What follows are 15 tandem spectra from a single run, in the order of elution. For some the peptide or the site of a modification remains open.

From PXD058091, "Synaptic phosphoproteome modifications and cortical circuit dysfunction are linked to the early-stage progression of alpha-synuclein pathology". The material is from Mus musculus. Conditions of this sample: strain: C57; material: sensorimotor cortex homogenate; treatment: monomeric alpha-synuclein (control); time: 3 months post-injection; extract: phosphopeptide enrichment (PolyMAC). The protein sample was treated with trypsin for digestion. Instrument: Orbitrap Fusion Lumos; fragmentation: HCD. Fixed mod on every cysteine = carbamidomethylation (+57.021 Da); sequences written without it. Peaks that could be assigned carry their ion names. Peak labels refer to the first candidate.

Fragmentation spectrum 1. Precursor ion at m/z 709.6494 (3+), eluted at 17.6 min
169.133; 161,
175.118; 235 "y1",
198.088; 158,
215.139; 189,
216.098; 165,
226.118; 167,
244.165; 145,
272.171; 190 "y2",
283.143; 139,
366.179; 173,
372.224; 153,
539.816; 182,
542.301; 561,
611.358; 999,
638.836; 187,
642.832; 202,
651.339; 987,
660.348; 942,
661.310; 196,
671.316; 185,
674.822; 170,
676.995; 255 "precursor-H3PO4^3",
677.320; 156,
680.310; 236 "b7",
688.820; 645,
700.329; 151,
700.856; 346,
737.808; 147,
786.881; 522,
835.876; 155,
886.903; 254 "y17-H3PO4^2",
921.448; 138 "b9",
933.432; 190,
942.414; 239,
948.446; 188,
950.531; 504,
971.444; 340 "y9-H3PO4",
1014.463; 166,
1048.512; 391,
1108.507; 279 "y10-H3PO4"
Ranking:
1) KQGGGDHQIHSAS[Phospho]DDEIPR (possible, 50%)
2) KQGGGDHQIHS[Phospho]ASDDEIPR (possible, 40%)
Same sequence; the site is what is uncertain.

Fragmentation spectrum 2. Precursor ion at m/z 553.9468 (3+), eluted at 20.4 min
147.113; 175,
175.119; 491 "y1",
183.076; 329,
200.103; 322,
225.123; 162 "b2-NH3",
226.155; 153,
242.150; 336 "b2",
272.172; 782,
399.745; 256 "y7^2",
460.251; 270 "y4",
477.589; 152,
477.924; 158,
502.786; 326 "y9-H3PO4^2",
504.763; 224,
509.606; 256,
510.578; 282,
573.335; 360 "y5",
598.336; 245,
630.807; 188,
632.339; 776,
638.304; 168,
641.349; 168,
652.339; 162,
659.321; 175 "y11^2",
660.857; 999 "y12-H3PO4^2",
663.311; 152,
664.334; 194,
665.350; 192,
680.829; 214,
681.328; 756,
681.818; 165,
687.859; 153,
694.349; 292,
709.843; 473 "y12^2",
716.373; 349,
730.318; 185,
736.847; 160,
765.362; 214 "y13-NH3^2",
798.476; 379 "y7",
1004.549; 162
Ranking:
1) LQTSQHS[Phospho]PKLGVER (confident, 99%)
Modifications: phosphorylation on S7
Chemical formula: C67H115N22O25P
Precursor mass error: +2.7 ppm
Share of listed intensity explained: 37%
Protein match: IQ motif and SEC7 domain-containing protein 3 (Iqsec3, Q3TES0)

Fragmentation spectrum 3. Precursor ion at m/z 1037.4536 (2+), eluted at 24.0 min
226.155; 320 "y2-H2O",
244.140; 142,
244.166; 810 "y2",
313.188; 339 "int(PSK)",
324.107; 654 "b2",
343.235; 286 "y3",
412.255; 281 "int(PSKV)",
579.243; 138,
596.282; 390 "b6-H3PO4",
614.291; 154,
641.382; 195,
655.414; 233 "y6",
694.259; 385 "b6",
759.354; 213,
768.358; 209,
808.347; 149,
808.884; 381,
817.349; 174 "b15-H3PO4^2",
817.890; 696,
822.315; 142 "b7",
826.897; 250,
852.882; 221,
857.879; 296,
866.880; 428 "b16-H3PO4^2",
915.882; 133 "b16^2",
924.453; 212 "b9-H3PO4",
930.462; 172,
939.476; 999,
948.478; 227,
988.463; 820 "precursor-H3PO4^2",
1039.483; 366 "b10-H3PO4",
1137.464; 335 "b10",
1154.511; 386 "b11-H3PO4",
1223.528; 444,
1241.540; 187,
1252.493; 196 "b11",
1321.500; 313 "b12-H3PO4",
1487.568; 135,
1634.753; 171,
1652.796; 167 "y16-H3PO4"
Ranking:
1) RS[Phospho]PSADQSLDDS[Phospho]PSKVPK (probable, 85%)
2) RS[Phospho]PSADQSLDDSPS[Phospho]KVPK (unlikely, 10%)
Same sequence; the site is what is uncertain.
Modifications: phosphorylation on S2 and phosphorylation on S12
Chemical formula: C79H134N24O37P2
Precursor mass error: +5.3 ppm
Share of listed intensity explained: 58%
Protein match: Potassium voltage-gated channel subfamily KQT member 2 (Kcnq2, Q9Z351)

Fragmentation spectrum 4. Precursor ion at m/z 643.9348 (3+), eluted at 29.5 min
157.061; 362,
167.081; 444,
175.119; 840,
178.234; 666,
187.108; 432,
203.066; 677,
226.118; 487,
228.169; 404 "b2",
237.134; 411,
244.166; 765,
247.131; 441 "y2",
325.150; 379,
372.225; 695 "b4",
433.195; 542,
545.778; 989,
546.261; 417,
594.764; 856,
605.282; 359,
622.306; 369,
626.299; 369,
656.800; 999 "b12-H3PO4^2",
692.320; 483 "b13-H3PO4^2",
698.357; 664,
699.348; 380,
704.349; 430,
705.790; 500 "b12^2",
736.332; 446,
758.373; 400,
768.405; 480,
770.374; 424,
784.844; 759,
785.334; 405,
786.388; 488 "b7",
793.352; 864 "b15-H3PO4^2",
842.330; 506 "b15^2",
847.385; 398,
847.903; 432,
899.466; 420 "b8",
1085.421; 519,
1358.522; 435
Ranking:
1) VKGSNYHLS[Phospho]DNDASDVE (probable, 90%)
Modifications: phosphorylation on S9
Chemical formula: C76H117N22O35P
Precursor mass error: +1.9 ppm
Share of listed intensity explained: 27%
Protein match: Proton myo-inositol cotransporter (Slc2a13, Q3UHK1)

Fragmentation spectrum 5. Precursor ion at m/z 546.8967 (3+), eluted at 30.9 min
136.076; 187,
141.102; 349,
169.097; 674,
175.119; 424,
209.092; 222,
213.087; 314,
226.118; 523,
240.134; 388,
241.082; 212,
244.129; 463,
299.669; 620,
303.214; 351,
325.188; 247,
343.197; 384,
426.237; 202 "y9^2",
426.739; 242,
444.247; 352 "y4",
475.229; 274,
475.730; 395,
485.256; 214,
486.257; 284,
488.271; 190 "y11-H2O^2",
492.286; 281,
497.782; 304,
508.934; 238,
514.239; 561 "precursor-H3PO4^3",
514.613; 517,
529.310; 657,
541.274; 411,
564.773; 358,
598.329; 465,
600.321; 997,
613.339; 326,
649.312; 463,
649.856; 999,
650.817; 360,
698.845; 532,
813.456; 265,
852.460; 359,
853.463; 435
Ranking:
1) S[Phospho]ET[Phospho]APAAPAAPAPAEK (possible, 60%)

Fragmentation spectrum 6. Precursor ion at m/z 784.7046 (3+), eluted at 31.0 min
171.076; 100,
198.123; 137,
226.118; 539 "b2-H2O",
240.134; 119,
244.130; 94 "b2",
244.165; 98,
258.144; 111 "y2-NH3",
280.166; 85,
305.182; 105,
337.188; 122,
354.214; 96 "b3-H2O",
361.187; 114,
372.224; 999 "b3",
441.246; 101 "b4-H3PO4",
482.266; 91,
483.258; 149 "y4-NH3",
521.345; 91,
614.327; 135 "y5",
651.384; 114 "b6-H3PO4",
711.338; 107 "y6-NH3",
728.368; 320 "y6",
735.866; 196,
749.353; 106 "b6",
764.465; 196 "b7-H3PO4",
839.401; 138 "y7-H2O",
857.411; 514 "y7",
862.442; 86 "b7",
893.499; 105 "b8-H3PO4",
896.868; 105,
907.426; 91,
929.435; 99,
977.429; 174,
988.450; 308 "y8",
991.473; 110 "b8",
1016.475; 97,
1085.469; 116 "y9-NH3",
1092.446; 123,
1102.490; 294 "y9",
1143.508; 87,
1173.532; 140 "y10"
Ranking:
1) DKKS[Phospho]PLIESTANMENNQPQK (confident, 99%)
Modifications: phosphorylation on S4
Chemical formula: C94H159N28O38PS
Precursor mass error: +3.9 ppm
Share of listed intensity explained: 71%
Protein match: Protein phosphatase 1 regulatory subunit 12A (Ppp1r12a, Q9DBR7)

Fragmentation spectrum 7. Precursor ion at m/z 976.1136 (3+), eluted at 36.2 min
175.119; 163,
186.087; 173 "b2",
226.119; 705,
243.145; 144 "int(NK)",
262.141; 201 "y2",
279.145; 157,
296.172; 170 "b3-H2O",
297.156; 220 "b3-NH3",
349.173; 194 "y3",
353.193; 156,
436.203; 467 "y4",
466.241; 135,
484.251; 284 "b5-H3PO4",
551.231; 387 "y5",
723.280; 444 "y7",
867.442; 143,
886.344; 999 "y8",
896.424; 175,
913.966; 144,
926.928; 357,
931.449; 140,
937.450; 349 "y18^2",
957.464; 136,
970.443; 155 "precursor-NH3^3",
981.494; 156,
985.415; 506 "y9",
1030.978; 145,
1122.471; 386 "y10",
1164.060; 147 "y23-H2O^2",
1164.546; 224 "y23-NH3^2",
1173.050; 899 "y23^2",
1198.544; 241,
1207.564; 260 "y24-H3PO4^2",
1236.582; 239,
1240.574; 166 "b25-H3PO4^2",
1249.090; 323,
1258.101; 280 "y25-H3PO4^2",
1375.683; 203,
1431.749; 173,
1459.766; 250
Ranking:
1) ANKTS[Phospho]PTSGEGTRPGGIIHVYGDDSSDK (likely, 80%)

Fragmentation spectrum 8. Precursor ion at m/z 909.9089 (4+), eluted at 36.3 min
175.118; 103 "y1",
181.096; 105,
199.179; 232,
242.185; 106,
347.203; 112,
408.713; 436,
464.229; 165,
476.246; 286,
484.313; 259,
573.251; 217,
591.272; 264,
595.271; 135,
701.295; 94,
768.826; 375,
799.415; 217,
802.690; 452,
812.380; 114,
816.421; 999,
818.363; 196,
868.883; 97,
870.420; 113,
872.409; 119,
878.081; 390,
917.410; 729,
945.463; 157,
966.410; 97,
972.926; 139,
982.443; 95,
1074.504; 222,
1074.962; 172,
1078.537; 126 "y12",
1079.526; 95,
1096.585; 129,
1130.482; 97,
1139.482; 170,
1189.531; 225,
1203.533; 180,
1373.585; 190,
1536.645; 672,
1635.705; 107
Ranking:
1) RDSDMAS[Phospho]HIQQPGGHGNPGPAPSPSPGPGPGPGASER (unlikely, 20%)
2) RDS[Phospho]DMASHIQQPGGHGNPGPAPSPSPGPGPGPGASER (unlikely, 15%)
3) RDSDMASHIQQPGGHGNPGPAPS[Phospho]PSPGPGPGPGASER (unlikely, 5%)
4) RDSDMASHIQQPGGHGNPGPAPSPS[Phospho]PGPGPGPGASER (unlikely, 5%)
Same sequence; the site is what is uncertain.

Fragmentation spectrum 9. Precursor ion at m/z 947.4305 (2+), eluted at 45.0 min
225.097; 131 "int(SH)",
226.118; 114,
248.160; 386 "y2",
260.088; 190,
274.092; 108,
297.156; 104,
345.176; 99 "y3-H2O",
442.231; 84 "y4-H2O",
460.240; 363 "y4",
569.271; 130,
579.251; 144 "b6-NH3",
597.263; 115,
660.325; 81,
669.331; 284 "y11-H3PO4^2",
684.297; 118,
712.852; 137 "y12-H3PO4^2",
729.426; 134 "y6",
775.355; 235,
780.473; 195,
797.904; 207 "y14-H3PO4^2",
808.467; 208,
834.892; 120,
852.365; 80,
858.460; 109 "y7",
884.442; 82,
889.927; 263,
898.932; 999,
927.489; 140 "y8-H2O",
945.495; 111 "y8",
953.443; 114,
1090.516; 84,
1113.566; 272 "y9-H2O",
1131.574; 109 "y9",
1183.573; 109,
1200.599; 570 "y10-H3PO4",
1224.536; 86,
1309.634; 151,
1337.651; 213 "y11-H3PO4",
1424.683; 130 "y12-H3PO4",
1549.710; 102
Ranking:
1) SNGLSHS[Phospho]WSERIPDTK (likely, 80%)
2) SNGLSHSWS[Phospho]ERIPDTK (unlikely, 15%)
Same sequence; the site is what is uncertain.
Protein match: Disintegrin and metalloproteinase domain-containing protein 22 (Adam22, Q9R1V6)

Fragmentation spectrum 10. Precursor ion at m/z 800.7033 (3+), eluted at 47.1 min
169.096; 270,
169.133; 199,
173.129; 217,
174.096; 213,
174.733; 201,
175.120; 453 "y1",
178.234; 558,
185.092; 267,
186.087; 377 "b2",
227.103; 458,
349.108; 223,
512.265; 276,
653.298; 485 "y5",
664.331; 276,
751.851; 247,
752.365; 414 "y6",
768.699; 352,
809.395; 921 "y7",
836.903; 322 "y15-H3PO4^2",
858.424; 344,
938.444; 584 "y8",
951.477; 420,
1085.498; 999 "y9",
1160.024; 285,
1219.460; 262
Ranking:
1) GQTTGKGPPQS[Phospho]PVFEGVYNNSR (likely, 80%)
2) GQTT[Phospho]GKGPPQSPVFEGVYNNSR (unlikely, 5%)
3) GQT[Phospho]TGKGPPQSPVFEGVYNNSR (unlikely, 5%)
Same sequence; the site is what is uncertain.
Protein match: Ataxin-2-like protein (Atxn2l, Q7TQH0)

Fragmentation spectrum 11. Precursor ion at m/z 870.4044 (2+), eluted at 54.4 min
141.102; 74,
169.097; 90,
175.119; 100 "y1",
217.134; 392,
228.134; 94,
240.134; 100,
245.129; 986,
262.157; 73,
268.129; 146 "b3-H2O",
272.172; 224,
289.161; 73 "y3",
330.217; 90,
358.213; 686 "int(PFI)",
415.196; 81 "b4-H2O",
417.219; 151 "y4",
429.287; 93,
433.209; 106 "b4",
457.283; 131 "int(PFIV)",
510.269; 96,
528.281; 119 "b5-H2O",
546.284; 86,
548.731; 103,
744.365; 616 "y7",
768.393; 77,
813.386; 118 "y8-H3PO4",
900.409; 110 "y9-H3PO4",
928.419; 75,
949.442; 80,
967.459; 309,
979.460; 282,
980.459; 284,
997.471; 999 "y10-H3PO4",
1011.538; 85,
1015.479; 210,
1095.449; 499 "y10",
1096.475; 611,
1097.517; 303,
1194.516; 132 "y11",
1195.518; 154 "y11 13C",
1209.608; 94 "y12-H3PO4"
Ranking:
1) STPFIVPSS[Phospho]PTEQGGR (probable, 95%)
Modifications: phosphorylation on S9
Chemical formula: C72H115N20O28P
Precursor mass error: +0.9 ppm
Share of listed intensity explained: 47%

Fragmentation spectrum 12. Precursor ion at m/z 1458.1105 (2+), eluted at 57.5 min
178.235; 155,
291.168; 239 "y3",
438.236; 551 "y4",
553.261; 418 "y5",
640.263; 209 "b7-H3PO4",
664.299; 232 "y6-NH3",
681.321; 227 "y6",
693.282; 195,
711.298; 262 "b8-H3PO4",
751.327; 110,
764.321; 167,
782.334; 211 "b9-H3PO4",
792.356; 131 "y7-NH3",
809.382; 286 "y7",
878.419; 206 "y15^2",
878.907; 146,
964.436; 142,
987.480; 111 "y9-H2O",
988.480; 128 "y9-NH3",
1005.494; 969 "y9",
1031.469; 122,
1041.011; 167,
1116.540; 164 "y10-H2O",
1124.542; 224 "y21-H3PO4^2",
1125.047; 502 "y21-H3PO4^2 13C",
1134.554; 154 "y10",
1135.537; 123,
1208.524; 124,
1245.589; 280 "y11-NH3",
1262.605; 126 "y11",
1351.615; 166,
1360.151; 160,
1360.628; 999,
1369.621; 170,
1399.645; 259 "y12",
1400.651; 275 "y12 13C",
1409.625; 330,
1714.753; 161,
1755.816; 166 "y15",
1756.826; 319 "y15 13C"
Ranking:
1) TEGDS[Phospho]PAAALS[Phospho]PQMHQEPVQQDFSGK (likely, 70%)
2) T[Phospho]EGDSPAAALS[Phospho]PQMHQEPVQQDFSGK (unlikely, 25%)
Same sequence; the site is what is uncertain.
Protein match: Ankyrin-2 (Ank2, Q8C8R3)

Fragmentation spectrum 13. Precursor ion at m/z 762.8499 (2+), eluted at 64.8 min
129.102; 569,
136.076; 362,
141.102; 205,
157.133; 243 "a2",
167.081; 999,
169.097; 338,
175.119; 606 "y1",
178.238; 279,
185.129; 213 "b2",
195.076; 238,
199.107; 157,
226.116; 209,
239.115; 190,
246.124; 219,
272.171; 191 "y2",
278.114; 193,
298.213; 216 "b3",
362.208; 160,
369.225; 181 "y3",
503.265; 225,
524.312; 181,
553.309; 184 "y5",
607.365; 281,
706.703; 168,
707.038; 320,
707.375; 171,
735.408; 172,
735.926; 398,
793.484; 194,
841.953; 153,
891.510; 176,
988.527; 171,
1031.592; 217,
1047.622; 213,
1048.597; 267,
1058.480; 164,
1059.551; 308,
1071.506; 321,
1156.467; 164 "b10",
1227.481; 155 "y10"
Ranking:
1) AILAFECS[Phospho]PSPPR (confident, 98%)
Modifications: phosphorylation on S8
Chemical formula: C64H102N17O22PS
Precursor mass error: +0.6 ppm
Share of listed intensity explained: 21%
Protein match: XK-related protein 4 (Xkr4, Q5GH67)

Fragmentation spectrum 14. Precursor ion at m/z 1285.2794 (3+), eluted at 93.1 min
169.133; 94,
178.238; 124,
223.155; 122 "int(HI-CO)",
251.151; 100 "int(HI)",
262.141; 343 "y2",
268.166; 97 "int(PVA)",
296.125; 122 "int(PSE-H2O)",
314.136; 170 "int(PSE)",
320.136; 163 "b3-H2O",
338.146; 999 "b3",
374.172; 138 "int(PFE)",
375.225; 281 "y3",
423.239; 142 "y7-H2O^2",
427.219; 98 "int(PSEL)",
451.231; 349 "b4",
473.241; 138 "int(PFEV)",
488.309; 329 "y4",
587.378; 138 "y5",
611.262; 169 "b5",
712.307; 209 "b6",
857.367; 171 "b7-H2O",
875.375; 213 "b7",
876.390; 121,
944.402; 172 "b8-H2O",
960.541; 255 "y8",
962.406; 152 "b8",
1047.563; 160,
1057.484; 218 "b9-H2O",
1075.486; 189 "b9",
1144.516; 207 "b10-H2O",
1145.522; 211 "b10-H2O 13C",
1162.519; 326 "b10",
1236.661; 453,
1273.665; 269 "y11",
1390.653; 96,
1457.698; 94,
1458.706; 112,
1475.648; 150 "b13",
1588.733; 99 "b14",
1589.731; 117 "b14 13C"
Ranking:
1) AEHICTYSLSPSELPVASVEKDS[Phospho]PESPFEVIIDK (probable, 90%)
2) AEHICTYSLSPSELPVAS[Phospho]VEKDSPESPFEVIIDK (unlikely, 5%)
Same sequence; the site is what is uncertain.
Modifications: phosphorylation on S23
Chemical formula: C167H262N39O61PS
Precursor mass error: +2.8 ppm
Share of listed intensity explained: 85%
Protein match: Reticulon-3 (Rtn3, Q9ES97)

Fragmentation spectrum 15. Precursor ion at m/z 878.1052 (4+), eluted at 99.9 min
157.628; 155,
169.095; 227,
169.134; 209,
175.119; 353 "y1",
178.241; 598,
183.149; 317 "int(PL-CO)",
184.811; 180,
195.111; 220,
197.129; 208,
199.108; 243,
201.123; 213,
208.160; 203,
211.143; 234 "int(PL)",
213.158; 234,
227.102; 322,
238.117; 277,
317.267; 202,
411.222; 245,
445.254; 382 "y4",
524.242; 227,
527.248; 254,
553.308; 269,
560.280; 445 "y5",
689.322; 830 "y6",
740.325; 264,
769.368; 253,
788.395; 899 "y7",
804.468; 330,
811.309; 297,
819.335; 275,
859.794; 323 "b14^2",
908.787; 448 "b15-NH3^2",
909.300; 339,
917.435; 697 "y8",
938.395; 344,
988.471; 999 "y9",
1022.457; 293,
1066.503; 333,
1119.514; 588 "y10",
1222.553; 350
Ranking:
1) QQFHSKPADS[Phospho]DS[Phospho]DDDPLEAFMAEVEDQAAR (unlikely, 30%)
2) QQFHS[Phospho]KPADS[Phospho]DSDDDPLEAFMAEVEDQAAR (unlikely, 30%)
3) QQFHS[Phospho]KPADSDS[Phospho]DDDPLEAFMAEVEDQAAR (unlikely, 25%)
Same sequence; the site is what is uncertain.
Protein match: ATP-dependent RNA helicase DDX42 (Ddx42, Q810A7)